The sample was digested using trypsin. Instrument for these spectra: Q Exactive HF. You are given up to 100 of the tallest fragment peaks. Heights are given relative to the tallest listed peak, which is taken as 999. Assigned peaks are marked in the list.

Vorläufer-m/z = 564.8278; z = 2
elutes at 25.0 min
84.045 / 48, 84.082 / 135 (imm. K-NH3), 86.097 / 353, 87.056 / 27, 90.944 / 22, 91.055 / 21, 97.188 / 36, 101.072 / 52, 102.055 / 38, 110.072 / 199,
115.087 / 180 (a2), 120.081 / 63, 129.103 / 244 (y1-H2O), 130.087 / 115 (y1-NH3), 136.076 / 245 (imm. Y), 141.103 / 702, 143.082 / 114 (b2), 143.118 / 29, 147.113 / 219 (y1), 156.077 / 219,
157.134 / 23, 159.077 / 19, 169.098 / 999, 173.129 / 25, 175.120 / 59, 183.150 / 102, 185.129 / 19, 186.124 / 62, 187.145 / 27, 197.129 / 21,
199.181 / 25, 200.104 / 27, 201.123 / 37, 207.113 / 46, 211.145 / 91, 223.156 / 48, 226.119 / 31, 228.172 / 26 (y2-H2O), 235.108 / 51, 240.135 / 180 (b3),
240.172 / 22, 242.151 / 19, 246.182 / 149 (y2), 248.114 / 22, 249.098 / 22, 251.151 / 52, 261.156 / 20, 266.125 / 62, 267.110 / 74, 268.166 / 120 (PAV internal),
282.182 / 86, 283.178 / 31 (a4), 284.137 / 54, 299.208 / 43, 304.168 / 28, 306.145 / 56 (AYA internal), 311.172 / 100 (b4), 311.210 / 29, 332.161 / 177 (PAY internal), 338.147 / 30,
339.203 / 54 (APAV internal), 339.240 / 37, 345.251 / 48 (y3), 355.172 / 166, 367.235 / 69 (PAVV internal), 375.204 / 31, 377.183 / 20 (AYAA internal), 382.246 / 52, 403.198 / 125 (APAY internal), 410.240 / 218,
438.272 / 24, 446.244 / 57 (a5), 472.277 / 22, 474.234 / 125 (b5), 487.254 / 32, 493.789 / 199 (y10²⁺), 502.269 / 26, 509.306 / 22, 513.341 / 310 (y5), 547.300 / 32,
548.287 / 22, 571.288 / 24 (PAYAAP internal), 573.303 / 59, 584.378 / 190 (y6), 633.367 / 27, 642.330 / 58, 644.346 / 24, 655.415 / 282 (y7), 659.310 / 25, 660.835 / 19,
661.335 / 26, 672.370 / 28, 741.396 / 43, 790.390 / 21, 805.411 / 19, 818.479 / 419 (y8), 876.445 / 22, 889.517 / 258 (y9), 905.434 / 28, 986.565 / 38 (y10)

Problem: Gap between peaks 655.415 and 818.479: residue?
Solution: The match is tyrosine (Y): gap 163.064, residue mass 163.063.

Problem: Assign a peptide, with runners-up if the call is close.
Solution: AAPAYAAPAVVK (0.99)

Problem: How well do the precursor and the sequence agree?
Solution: Computed m/z 564.8242, giving +6.3 ppm error.

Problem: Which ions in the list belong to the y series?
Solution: y1, y2, y3, y5, y6, y7, y8, y9 and y10.

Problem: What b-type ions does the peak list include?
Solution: b2, b3, b4 and b5.